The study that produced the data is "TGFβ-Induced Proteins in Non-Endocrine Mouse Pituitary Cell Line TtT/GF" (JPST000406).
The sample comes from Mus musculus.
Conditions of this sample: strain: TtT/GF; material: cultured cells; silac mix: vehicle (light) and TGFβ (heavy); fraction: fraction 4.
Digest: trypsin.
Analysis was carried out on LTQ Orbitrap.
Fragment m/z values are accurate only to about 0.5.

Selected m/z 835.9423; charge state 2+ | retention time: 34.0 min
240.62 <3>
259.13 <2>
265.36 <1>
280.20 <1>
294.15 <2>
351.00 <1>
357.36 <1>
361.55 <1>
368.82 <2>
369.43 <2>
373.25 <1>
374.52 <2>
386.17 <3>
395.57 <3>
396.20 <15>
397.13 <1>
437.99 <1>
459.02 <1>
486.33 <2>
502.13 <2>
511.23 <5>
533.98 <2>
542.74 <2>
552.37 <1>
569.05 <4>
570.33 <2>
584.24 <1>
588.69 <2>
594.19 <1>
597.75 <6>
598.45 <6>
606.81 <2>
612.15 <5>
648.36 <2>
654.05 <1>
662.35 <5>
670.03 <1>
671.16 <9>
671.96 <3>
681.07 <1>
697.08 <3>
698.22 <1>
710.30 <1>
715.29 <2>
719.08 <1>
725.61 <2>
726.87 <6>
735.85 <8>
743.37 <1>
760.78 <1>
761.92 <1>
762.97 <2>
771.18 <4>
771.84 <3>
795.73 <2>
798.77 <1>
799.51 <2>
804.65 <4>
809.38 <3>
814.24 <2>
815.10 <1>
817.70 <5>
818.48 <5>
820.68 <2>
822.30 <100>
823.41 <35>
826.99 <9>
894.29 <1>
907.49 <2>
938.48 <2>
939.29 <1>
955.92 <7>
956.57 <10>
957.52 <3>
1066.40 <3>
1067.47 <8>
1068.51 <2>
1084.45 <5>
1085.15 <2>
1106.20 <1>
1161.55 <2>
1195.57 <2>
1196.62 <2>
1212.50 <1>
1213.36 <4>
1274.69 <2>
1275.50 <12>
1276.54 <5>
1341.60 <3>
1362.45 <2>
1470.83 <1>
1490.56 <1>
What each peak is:
396.20 y3+
397.13 y3+ isotope
511.23 y4+
569.05 b5-H2O+
597.75 y10-H2O++
606.81 y10++
612.15 y5+
671.16 y11++
697.08 b6-H2O+
735.85 y12++
822.30 y7+
823.41 y7+ isotope
826.99 p-H2O++
938.48 y8-H2O+
939.29 y8-H2O+ isotope
956.57 y8+
957.52 y8+ isotope
1066.40 y9-H2O+
1067.47 y9-NH3+
1068.51 y9-NH3+ isotope
1084.45 y9+
1195.57 y10-NH3+
1275.50 b11+
1276.54 b11+ isotope
1341.60 y11+
Potential peptides: {"SIEEQQK(+6.02)PLTDSQR(+6.02)": "secure"}
Mods: a heavy SILAC label on K7 and a heavy SILAC label on R14
Formula: C56[13C]12H115N21O27
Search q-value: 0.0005
Neutral mass: 1669.870 Da